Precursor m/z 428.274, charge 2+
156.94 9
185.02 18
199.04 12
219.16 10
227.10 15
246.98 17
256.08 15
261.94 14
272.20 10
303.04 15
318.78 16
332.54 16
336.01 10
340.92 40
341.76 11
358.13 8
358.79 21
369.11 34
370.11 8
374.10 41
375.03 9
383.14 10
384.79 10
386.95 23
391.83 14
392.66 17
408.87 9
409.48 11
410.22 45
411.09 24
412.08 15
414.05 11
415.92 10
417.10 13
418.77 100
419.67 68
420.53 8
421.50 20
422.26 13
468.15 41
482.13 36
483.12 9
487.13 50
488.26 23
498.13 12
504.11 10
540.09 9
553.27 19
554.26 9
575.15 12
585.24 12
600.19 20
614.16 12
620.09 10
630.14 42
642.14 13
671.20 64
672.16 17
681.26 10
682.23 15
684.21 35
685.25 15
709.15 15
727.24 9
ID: ALALIAQR, probability 99%
Theoretical neutral mass: 854.5338 Da
Backbone bonds with an ion: 7 of 7
Taxon: Ceratopteris richardii
Measured neutral mass: 854.533 Da
Peak identities:
156.94	y1-H2O or a2
185.02	b2
256.08	b3
303.04	y2
369.11	b4
370.11	b4 isotope
374.10	y3
375.03	y3 isotope
392.66	y7 2+
482.13	b5
483.12	b5 isotope
487.13	y4
553.27	b6
554.26	b6 isotope
600.19	y5
671.20	y6
672.16	y6 isotope
681.26	b7

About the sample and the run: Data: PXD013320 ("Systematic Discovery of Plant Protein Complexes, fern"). This sample is of Ceratopteris richardii origin. Frozen fronds powdered, extracted in Tris/NaCl/NP40 buffer, fractionated by SEC (BioSep SEC-s4000), SP3 bead digestion with trypsin, C18 desalting, Orbitrap Fusion data-dependent CID, 75 min gradient. Experimental condition: run type: fraction series; material: frond extract; extract: native extract, size exclusion chromatography. Enzyme: trypsin. The mass spectrometer was Orbitrap Fusion. Fragment tolerance: 0.5 m/z.